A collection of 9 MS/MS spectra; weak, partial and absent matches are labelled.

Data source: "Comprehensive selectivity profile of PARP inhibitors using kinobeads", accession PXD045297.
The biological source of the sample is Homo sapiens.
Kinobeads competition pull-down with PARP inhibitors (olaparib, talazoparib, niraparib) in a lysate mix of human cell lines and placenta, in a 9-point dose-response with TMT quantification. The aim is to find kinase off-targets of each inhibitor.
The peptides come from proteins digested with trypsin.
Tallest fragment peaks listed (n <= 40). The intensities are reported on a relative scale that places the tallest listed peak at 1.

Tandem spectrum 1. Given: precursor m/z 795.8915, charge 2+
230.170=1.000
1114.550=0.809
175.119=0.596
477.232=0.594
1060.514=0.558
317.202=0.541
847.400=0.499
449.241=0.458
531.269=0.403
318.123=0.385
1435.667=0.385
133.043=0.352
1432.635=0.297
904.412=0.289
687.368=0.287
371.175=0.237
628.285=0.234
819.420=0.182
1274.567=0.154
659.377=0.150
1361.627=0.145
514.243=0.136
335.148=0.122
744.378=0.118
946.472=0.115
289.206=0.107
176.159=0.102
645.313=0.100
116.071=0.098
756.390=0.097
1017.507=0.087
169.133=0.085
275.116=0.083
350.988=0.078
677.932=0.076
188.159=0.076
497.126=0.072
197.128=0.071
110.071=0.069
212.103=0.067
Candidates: {"(tmt)-SC(cam)PLC(cam)VNPVC(cam)R": 0.99}
Elemental formula: C62[13C]4H112N19[15N]O19S3
Precursor error: +0.3 ppm
Share of listed intensity explained: 82%
Cleavages seen: 8 of 10
Organism: Homo sapiens
Peptide ends: one end was not made by the enzyme
Explained peaks: {"133.043": "imm. C(cam)", "169.133": "PV-CO internal", "175.119": "y1", "197.128": "PV internal", "212.103": "NP internal", "230.170": "intact tag", "289.206": "a1", "317.202": "b1", "318.123": "y2-NH3", "335.148": "y2", "371.175": "C(cam)PL internal", "449.241": "a2", "477.232": "b2", "514.243": "y4-NH3", "531.269": "y4", "628.285": "y5-NH3", "645.313": "y5", "659.377": "a4", "687.368": "b4", "744.378": "y6", "847.400": "b5", "904.412": "y7", "946.472": "b6", "1060.514": "b7", "1114.550": "y9", "1274.567": "y10"}

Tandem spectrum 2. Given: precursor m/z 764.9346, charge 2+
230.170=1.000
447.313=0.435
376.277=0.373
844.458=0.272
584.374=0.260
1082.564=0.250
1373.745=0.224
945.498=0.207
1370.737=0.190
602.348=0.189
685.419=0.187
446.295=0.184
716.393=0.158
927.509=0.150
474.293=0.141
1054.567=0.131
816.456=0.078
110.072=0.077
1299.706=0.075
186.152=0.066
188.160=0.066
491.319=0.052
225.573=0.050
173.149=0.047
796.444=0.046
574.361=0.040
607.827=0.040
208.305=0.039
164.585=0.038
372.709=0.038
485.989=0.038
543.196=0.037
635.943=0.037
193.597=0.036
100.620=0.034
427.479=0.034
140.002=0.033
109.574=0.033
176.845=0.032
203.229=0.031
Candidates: {"(tmt)-PFQNQTHAK(tmt)": 0.99}
Elemental formula: C63[13C]8H111N17[15N]2O18
Precursor error: -1.1 ppm
Share of listed intensity explained: 77%
Cleavages seen: 7 of 8
Explained peaks: {"110.072": "imm. H", "230.170": "intact tag", "376.277": "y1", "446.295": "a2", "447.313": "y2", "474.293": "b2", "574.361": "a3", "584.374": "y3", "602.348": "b3", "685.419": "y4", "716.393": "b4", "796.444": "y5-NH3", "816.456": "a5", "844.458": "b5", "927.509": "y6", "945.498": "b6", "1054.567": "a7", "1082.564": "b7"}

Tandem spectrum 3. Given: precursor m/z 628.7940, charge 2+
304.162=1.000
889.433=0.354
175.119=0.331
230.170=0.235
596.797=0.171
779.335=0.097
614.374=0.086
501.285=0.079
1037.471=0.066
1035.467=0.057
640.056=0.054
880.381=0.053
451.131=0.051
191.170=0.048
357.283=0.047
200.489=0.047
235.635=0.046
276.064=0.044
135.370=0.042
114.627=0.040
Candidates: {"(tmt)-M(ox)TSIC(cam)DER": 0.99}
Elemental formula: C46[13C]4H86N13[15N]O19S2
Precursor error: -0.4 ppm
Share of listed intensity explained: 83%
Cleavages seen: 4 of 7
Organism: Homo sapiens
Peptide ends: one end was not made by the enzyme
Explained peaks: {"175.119": "y1", "230.170": "intact tag", "276.064": "C(cam)D internal", "304.162": "y2", "501.285": "b3-CH4SO", "596.797": "precursor-CH4SO 2+", "614.374": "b4-CH4SO", "779.335": "y6", "880.381": "y7", "889.433": "b6-CH4SO"}

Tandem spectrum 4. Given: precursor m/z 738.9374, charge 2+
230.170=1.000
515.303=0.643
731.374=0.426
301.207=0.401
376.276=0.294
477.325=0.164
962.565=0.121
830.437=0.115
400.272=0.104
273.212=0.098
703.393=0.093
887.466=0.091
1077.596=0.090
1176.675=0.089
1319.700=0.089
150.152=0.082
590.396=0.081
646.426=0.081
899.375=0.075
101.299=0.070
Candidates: {"(tmt)-AVDSEVGLTK(tmt)": 0.99}
Elemental formula: C59[13C]8H115N13[15N]2O21
Precursor error: +0.1 ppm
Share of listed intensity explained: 88%
Cleavages seen: 8 of 9
Organism: Homo sapiens
Peptide ends: one end was not made by the enzyme
Explained peaks: {"230.170": "intact tag", "273.212": "a1", "301.207": "b1", "376.276": "y1", "400.272": "b2", "477.325": "y2", "515.303": "b3", "590.396": "y3", "731.374": "b5", "830.437": "b6", "887.466": "b7", "962.565": "y7", "1077.596": "y8", "1176.675": "y9"}

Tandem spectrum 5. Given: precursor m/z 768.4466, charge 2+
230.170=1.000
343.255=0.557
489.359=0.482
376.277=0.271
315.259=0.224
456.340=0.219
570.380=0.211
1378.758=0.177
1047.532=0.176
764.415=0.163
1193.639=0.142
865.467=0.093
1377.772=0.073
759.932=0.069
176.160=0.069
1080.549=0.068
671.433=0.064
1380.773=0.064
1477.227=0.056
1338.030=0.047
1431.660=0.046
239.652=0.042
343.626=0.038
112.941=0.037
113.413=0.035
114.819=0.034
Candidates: {"(tmt)-LLNTTC(cam)DLK(tmt)": 0.50, "(tmt)-LINTTC(cam)DLK(tmt)": 0.50}
These differ only by I and L, which have the same mass.
Explained peaks (best match): {"230.170": "intact tag", "315.259": "a1", "343.255": "b1", "376.277": "y1", "456.340": "b2", "489.359": "y2", "570.380": "b3", "671.433": "b4", "759.932": "precursor-NH3 2+", "764.415": "y4", "865.467": "y5", "1047.532": "b7", "1080.549": "y7", "1193.639": "y8"}

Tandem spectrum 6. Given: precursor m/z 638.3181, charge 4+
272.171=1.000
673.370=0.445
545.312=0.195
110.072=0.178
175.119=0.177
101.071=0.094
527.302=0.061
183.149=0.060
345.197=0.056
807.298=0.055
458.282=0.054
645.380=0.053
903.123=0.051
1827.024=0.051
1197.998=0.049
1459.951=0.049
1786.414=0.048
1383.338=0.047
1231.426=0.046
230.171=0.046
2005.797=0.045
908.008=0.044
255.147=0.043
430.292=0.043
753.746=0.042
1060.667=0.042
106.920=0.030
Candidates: {"(tmt)-DISQPLQNSFIHTGHGDSDPR": 0.90}
Elemental formula: C106[13C]4H169N32[15N]O37
Precursor error: -1.1 ppm
Share of listed intensity explained: 77%
Cleavages seen: 6 of 20
Organism: Homo sapiens
Peptide ends: one end was not made by the enzyme
Explained peaks: {"101.071": "imm. Q", "110.072": "imm. H", "175.119": "y1", "230.171": "intact tag", "255.147": "y2-NH3", "272.171": "y2", "345.197": "b1", "458.282": "b2", "527.302": "b3-H2O", "545.312": "b3", "645.380": "a4", "673.370": "b4"}

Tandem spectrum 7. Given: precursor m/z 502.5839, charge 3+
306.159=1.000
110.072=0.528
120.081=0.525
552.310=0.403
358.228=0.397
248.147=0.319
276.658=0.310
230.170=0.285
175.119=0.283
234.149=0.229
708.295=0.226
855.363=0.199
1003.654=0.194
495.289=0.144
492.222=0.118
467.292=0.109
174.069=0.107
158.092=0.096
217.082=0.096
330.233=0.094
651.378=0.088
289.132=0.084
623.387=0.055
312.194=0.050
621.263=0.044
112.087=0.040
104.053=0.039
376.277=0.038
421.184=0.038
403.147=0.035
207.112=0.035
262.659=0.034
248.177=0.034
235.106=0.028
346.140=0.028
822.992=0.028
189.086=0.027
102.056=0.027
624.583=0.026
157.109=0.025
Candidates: {"(tmt)-QHGVFSEADMR": 0.99}
Elemental formula: C61[13C]4H101N18[15N]O20S
Precursor error: +0.2 ppm
Share of listed intensity explained: 88%
Cleavages seen: 10 of 10
Organism: Homo sapiens
Peptide ends: one end was not made by the enzyme
Explained peaks: {"102.056": "imm. E", "104.053": "imm. M", "110.072": "imm. H", "112.087": "imm. R-NH3", "120.081": "imm. F", "157.109": "y1-H2O", "158.092": "y1-NH3", "175.119": "y1", "189.086": "SE-CO internal", "207.112": "FS-CO internal", "217.082": "SE internal", "230.170": "intact tag", "235.106": "FS internal", "248.147": "b2 2+", "276.658": "b3 2+", "289.132": "y2-NH3", "306.159": "y2", "330.233": "a1", "346.140": "y6-NH3 2+", "358.228": "b1", "403.147": "SEAD internal", "421.184": "y3", "467.292": "a2", "492.222": "y4", "495.289": "b2", "552.310": "b3", "621.263": "y5", "651.378": "b4", "708.295": "y6", "855.363": "y7"}

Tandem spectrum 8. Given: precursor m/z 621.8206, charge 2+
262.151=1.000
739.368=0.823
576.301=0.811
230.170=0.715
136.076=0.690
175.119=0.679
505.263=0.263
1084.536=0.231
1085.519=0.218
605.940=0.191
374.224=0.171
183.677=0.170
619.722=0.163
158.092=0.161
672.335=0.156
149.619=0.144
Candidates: {"(tmt)-SGMAYLESR": 0.99}
Elemental formula: C50[13C]4H88N13[15N]O17S
Precursor error: -0.9 ppm
Share of listed intensity explained: 81%
Cleavages seen: 6 of 8
Organism: Homo sapiens
Peptide ends: one end was not made by the enzyme
Explained peaks: {"136.076": "imm. Y", "158.092": "y1-NH3", "175.119": "y1", "230.170": "intact tag", "262.151": "y2", "374.224": "b2", "505.263": "b3", "576.301": "b4", "739.368": "b5"}

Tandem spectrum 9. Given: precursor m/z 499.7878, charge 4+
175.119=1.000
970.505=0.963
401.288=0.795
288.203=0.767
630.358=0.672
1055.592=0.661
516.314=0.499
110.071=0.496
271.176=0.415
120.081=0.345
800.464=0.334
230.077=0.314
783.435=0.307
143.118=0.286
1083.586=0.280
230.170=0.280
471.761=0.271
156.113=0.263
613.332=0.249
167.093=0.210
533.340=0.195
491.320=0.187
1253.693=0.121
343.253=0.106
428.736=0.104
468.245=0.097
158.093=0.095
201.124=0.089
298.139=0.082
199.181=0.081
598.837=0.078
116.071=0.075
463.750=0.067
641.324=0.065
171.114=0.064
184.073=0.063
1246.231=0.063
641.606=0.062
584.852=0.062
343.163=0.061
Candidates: {"(tmt)-FRH(cam)ENIIGINDIIR": 0.75}
Explained peaks: {"110.071": "imm. H", "120.081": "imm. F", "143.118": "IG-CO internal", "158.093": "y1-NH3", "171.114": "IG internal", "175.119": "y1", "230.077": "ND internal", "230.170": "intact tag", "271.176": "y2-NH3", "288.203": "y2", "343.163": "IND internal", "401.288": "y3", "428.736": "b4 2+", "516.314": "y4", "533.340": "b2", "598.837": "b7 2+", "613.332": "y5-NH3", "630.358": "y5", "783.435": "y7-NH3", "800.464": "y7", "970.505": "b5", "1055.592": "a6", "1083.586": "b6", "1253.693": "b8"}